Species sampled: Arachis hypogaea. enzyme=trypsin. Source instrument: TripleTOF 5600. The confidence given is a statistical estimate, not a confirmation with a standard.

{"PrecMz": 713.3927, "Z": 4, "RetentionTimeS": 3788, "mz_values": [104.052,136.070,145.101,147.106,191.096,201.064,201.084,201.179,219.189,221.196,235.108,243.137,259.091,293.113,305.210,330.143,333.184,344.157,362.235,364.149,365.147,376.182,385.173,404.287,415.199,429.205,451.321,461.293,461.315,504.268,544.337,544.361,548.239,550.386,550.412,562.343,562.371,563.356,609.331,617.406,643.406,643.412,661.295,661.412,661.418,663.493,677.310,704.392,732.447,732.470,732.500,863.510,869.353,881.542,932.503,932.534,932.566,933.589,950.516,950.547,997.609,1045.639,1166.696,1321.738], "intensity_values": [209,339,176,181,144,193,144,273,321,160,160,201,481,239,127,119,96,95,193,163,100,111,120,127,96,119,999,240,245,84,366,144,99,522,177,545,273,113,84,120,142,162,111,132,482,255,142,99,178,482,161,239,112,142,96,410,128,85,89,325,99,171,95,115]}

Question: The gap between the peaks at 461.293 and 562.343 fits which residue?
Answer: Gap: 101.050 | Match: threonine (T) | Residue mass: 101.048

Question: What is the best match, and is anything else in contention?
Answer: [+304.2054]-GVTVAMSLEEAYEAVDSMLVK[+304.2054] [99%]

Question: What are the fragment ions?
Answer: 451.321 [y1]; 562.343 [b3]; 550.386 [y2]; 661.418 [b4]; 544.337 [b3-H2O]; 461.293 [b2]; 863.510 [b6]; 104.052 [immonium M]; 362.235 [b1]; 732.447 [b5]; 364.149 [internal-EAY]; 643.406 [b4-H2O]; 881.542 [y5]; 305.210 [cleaved tag]; 932.503 [b7-H2O]; 1166.696 [y8]; 950.516 [b7]

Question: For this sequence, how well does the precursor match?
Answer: By calculation the m/z is 713.3827, which means an error of +14.1 ppm.

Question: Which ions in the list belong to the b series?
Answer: b1, b2, b3, b4, b5, b6 and b7.